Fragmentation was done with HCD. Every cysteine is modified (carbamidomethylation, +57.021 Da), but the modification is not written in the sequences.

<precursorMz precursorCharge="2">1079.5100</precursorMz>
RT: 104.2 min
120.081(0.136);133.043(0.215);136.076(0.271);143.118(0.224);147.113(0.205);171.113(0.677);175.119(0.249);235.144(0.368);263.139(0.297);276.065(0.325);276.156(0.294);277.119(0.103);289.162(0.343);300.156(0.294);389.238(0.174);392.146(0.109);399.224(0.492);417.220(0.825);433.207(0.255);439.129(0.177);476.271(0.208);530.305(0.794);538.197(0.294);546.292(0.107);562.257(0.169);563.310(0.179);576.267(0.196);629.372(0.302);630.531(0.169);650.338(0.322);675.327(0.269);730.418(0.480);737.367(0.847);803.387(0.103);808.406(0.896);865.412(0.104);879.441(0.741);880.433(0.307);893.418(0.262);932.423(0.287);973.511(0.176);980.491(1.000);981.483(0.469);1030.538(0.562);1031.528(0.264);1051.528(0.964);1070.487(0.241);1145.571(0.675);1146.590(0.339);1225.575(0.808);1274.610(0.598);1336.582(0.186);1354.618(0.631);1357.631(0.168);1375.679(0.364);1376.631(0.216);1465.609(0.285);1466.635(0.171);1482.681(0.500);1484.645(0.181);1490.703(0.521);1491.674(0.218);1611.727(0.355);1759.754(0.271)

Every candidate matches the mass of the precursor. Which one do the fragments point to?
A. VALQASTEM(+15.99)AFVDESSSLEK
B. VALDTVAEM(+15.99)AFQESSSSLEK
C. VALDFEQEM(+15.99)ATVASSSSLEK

C

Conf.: 0.90
Interpreted peaks:
| m/z | ion |
|---|---|
| 147.11 | y1 |
| 276.16 | y2 |
| 389.24 | y3 |
| 476.27 | y4 |
| 563.31 | y5 |
| 650.34 | y6 |
| 737.37 | y7 |
| 808.41 | y8 |
| 171.11 | b2 |
| 399.22 | b4 |
| 546.29 | b5 |
| 675.33 | b6 |
| 803.39 | b7 |
| 932.42 | b8 |
| 1490.70 | b14-H2O |
| 1491.67 | b14-NH3 |
| 143.12 | a2 |
| 300.16 | internal-ALD |
| 392.15 | internal-DFE |
| 120.08 | immonium F |